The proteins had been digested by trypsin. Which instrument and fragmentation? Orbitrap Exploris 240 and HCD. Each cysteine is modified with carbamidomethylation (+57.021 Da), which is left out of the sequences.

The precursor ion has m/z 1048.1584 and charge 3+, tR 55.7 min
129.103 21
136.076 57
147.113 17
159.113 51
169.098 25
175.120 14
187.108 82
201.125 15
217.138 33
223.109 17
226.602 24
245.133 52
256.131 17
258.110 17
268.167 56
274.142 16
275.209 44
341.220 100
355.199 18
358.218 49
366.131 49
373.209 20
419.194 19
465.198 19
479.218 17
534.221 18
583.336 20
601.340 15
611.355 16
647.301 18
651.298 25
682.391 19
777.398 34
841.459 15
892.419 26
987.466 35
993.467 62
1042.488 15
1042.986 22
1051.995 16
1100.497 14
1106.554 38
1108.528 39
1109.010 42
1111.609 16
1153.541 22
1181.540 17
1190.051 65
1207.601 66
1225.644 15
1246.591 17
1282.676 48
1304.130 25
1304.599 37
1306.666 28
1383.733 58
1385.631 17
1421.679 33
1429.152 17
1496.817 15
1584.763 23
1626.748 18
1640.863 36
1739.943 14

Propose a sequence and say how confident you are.
VSVSYDIYNQGSSSAYDVTLTDNSWDKK, probability 99%

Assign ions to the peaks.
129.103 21 y(1)-H2O
136.076 57 Imm-Y
147.113 17 y(1)
159.113 51 a(2)
169.098 25 b(2)-H2O
175.120 14 n/a
187.108 82 b(2)
201.125 15 internal-VT
217.138 33 n/a
223.109 17 n/a
226.602 24 n/a
245.133 52 n/a
256.131 17 internal-SVS-H2O
258.110 17 n/a
268.167 56 b(3)-H2O
274.142 16 internal-SVS
275.209 44 y(2)
341.220 100 n/a
355.199 18 b(4)-H2O
358.218 49 n/a
366.131 49 internal-SYD
373.209 20 b(4)
419.194 19 n/a
465.198 19 internal-VSYD
479.218 17 internal-SYDI
534.221 18 n/a
583.336 20 n/a
601.340 15 n/a
611.355 16 n/a
647.301 18 n/a
651.298 25 b(6)
682.391 19 n/a
777.398 34 y(6)
841.459 15 n/a
892.419 26 y(7)
987.466 35 y(18)(2+)
993.467 62 y(8)
1042.488 15 parent-NH3(3+)
1042.986 22 y(19)-NH3(2+)
1051.995 16 n/a
1100.497 14 n/a
1106.554 38 y(9)
1108.528 39 n/a
1109.010 42 n/a
1111.609 16 n/a
1153.541 22 n/a
1181.540 17 y(21)-NH3(2+)
1190.051 65 y(21)(2+)
1207.601 66 y(10)
1225.644 15 n/a
1246.591 17 y(22)(2+)
1282.676 48 n/a
1304.130 25 n/a
1304.599 37 n/a
1306.666 28 y(11)
1383.733 58 n/a
1385.631 17 y(24)(2+)
1421.679 33 y(12)
1429.152 17 y(25)(2+)
1496.817 15 n/a
1584.763 23 y(13)
1626.748 18 n/a
1640.863 36 n/a
1739.943 14 n/a

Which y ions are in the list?
y1, y2, y6, y7, y8, y9, y10, y11, y12, y13, y18, y21, y22, y24 and y25.

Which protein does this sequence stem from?
Translocon-associated protein subunit beta (AXX17_At5g13480, A0A178UED6), residues 49 to 76; number of other genes with the same peptide: 2.